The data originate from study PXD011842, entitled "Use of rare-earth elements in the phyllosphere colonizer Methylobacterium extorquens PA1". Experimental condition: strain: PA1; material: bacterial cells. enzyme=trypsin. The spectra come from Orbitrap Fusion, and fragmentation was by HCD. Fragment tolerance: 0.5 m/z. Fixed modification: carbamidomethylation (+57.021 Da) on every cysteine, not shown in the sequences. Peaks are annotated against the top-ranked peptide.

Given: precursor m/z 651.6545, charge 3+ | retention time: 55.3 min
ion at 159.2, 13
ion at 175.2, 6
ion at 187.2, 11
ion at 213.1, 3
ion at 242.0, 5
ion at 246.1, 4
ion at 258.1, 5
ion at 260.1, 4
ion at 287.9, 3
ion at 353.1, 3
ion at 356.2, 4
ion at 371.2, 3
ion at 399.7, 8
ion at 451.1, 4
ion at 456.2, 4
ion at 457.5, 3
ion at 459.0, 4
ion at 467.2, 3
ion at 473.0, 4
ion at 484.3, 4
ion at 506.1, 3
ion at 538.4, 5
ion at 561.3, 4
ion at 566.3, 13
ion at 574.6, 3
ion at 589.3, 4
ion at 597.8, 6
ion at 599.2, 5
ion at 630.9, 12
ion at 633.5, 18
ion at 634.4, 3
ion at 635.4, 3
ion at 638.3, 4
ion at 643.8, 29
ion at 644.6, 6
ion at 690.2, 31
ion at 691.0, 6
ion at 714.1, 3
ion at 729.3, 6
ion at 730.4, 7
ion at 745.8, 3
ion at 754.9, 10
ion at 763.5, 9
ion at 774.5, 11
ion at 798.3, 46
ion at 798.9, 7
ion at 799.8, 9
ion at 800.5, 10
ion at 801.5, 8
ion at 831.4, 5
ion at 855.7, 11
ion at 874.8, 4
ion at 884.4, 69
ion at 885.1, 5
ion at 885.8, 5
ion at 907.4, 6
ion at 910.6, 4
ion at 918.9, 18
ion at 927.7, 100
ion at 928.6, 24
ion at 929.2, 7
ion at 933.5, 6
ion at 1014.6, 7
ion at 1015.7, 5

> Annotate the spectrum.
| m/z | ion |
|---|---|
| 175.2 | y1 |
| 538.4 | y4 |
| 763.5 | y6 |
| 597.8 | y9++ |
| 633.5 | y10++ |
| 690.2 | y11++ |
| 754.9 | y12++ |
| 798.3 | y13++ |
| 855.7 | y14++ |
| 884.4 | y15++ |
| 927.7 | y16++ |
| 187.2 | b2 |
| 644.6 | b12++ |
| 159.2 | a2 |
| 918.9 | y16-H2O++ or y16-NH3++ |

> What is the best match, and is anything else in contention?
VSGDSELAQRFPQFSER [99%]

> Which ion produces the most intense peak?
Peak m/z 927.7 -> y16++: the last 16 residues (SGDSELAQRFPQFSER), charge 2+.

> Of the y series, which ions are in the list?
y1, y4, y6, y9, y10, y11, y12, y13, y14, y15 and y16.